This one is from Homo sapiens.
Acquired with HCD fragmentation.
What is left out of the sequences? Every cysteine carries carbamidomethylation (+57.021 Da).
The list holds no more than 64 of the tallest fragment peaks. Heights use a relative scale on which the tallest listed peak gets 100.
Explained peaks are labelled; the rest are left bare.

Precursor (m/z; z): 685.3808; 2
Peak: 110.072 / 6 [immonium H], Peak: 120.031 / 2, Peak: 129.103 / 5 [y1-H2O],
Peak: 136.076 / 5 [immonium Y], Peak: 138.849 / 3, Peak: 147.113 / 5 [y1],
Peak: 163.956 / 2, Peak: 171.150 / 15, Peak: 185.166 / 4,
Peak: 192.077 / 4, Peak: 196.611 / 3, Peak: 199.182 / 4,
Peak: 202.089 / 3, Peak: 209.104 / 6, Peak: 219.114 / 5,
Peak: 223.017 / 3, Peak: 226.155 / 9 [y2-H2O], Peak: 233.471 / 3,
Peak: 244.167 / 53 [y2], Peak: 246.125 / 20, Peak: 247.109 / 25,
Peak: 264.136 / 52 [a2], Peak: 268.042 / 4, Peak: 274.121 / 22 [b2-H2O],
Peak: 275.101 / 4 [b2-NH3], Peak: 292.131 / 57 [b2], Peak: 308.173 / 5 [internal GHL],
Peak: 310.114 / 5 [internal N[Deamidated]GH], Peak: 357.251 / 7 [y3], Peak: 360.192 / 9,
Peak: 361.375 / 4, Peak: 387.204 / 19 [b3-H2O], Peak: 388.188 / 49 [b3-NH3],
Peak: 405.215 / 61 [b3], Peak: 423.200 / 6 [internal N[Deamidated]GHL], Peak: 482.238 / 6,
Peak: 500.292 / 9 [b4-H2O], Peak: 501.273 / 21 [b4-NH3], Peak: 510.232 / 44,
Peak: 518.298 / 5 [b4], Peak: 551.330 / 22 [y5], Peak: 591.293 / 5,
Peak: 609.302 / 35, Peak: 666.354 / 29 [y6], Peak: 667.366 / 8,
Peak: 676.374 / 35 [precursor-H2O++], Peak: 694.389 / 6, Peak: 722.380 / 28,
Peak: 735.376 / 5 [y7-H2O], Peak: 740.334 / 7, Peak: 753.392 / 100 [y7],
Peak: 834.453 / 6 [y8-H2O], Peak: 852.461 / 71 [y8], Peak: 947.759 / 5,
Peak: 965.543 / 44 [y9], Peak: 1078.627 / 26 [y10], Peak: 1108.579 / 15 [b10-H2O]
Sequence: QYLLVSN[Deamidated]GHLPK
How sure: almost certain
Modified residues: deamidation on N7; Calculated monoisotopic mass: 1368.7402 Da; Precursor mass error: +5.0 ppm; Share of listed intensity explained: 74%; Protein match: Leucine-rich repeats and immunoglobulin-like domains protein 1 (LRIG1, Q96JA1); Residues the ladder does not order: Q1-Y2, G8-H9